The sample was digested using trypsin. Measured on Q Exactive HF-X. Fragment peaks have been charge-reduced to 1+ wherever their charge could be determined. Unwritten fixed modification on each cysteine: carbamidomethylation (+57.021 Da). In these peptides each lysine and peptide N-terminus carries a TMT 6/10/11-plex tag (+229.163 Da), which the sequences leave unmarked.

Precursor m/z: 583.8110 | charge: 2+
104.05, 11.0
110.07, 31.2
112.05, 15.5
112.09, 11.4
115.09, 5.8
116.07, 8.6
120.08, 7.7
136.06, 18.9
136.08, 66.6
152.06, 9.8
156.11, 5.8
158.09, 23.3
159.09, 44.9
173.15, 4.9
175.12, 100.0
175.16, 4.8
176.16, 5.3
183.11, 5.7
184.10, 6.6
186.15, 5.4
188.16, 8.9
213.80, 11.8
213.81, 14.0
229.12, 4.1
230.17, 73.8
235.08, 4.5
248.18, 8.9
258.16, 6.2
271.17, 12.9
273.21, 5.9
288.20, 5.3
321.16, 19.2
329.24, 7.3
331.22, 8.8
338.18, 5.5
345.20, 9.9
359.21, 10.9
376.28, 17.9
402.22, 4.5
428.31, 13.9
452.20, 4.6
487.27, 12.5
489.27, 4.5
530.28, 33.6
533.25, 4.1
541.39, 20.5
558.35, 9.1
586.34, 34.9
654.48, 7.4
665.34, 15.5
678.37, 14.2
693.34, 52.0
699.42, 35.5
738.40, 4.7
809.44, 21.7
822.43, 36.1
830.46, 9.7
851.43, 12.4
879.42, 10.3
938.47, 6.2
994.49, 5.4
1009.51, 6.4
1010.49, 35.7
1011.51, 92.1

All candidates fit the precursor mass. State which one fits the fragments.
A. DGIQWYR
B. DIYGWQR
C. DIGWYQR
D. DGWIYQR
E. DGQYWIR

DGQYWIR, labeled E. The number of matched b and y ions is 5 for A, 4 for B, 3 for C, 4 for D and 8 for E.

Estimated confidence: fairly confident, 95%
Fragment matches:
imm R-NH3	112.09
imm Y	136.08
y1-NH3	158.09
imm W	159.09
y1	175.12
intact tag	230.17
y2-NH3	271.17
y2	288.20
b1	345.20
b2	402.22
b3	530.28
a4	665.34
b4	693.34
y6	822.43
a5	851.43
b5	879.42